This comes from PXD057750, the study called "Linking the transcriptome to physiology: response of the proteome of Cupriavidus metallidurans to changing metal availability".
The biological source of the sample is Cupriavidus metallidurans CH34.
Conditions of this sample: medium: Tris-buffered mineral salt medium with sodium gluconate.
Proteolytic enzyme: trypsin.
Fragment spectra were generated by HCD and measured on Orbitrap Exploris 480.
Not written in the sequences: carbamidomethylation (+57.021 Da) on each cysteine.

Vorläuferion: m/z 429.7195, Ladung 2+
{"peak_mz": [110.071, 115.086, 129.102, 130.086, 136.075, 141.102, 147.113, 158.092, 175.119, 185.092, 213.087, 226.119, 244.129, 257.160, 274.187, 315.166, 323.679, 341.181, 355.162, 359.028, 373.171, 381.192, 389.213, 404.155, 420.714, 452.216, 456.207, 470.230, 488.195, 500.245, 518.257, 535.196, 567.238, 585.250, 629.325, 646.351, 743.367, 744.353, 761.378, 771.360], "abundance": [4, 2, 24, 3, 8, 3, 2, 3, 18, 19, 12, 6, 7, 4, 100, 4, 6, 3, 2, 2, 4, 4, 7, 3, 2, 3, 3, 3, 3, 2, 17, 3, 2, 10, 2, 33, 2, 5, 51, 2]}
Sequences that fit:
* PDKEDVR, near certain, 99%
Molecular formula: C35H59N11O14
Mass error: +0.2 ppm
Explained intensity: 83%
Bonds covered: 6 of 6
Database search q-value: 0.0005
From protein: Phosphomethylpyrimidine synthase (thiC, Q1LS28)
Residues: 503-509
Observed mass: 857.424 Da
Cleavage: one end was not made by the enzyme
Residues whose order the peaks leave open: none
Peak labels: 158.092 is y1-NH3, 175.119 is y1, 185.092 is a2, 213.087 is b2, 244.129 is DK internal, 257.160 is y2-NH3, 274.187 is y2, 315.166 is y5-NH3++, 323.679 is y5++, 341.181 is b3, 355.162 is DKE-H2O internal, 373.171 is DKE internal, 381.192 is y6++, 389.213 is y3, 420.714 is p-H2O++, 452.216 is b4-H2O, 488.195 is DKED internal, 500.245 is y4-H2O, 518.257 is y4, 567.238 is b5-H2O, 585.250 is b5, 629.325 is y5-NH3, 646.351 is y5, 743.367 is y6-H2O, 744.353 is y6-NH3, 761.378 is y6